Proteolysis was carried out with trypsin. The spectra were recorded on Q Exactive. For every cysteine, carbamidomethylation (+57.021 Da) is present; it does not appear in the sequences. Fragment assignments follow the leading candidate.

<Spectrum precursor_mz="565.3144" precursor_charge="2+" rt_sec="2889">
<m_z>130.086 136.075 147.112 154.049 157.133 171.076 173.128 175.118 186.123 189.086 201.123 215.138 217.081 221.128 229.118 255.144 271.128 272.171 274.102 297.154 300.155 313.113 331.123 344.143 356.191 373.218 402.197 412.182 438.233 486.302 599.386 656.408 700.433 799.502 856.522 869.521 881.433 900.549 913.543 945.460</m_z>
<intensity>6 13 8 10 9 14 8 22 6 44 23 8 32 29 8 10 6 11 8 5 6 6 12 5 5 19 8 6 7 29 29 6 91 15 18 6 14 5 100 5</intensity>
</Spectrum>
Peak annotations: y1 (175.118) | y2 (272.171) | y3 (373.218) | y4 (486.302) | y5 (599.386) | y6 (700.433) | y7 (799.502) | y8 (856.522) | y9 (913.543) | b2 (217.081) | b3 (274.102) | b4 (331.123) | y2-NH3 (255.144) | y3-NH3 (356.191) | b4-H2O (313.113) | b5-H2O (412.182) | a2 (189.086) | internal VT-CO (173.128) | internal VT (201.123) | internal TL (215.138)
Call: SEGGVTLITPR (confidence 0.99)
Chemical formula: C48H84N14O17 | Theoretical neutral mass: 1128.6139 Da | Error: +0.3 ppm | Intensity explained: 74% | Cleavages seen: 9 of 10 | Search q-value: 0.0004 | Observed mass: 1128.614 Da